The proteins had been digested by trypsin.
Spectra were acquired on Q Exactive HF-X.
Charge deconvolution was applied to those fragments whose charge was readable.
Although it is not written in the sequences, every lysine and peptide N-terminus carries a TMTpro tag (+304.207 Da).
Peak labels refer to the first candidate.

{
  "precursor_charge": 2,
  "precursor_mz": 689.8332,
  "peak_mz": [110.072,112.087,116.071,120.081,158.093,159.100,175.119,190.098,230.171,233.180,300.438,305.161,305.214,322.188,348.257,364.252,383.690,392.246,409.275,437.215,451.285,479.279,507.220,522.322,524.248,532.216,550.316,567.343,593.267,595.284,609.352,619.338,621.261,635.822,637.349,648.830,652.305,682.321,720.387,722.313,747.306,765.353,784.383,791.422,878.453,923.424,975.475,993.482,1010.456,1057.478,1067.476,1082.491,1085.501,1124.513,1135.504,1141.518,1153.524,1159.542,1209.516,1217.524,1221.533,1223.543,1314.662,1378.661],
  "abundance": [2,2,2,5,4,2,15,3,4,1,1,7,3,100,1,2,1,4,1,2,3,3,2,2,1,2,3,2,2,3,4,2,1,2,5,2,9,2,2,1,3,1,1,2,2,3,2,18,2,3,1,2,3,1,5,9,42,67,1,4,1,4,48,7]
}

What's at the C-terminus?
Arginine (R).

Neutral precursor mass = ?
The m/z less the proton mass (1.00728), all multiplied by 2, is 1377.652 Da.

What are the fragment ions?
{"y1 +R": 175.119, "y2 +F": 322.188, "y3 +D": 437.215, "y4 +S": 524.248, "y5 +A": 595.284, "b1 +S": 392.246, "b2 +S": 479.279, "b3 +A": 550.316, "b4 +S": 637.349, "b5 +M(ox)": 784.383, "b8 +ASD": 1057.478, "y1-NH3": 158.093, "y2-NH3": 305.161, "y4-NH3": 507.220, "y7-CH4SO": 765.353, "y9-CH4SO": 923.424, "b4-H2O": 619.338, "b5-CH4SO": 720.387, "b6-CH4SO": 791.422, "b7-CH4SO": 878.453, "b8-CH4SO": 993.482, "a1": 364.252, "a2": 451.285, "a3": 522.322, "a4": 609.352, "prec": 1378.661, "imm. R-NH3": 112.087, "imm. F": 120.081, "tag ion": 305.214}

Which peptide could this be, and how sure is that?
{"SSASM(ox)ASDFR": "99%"}

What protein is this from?
Sorbin and SH3 domain-containing protein 2 (SORBS2, O94875), residues 245 to 254.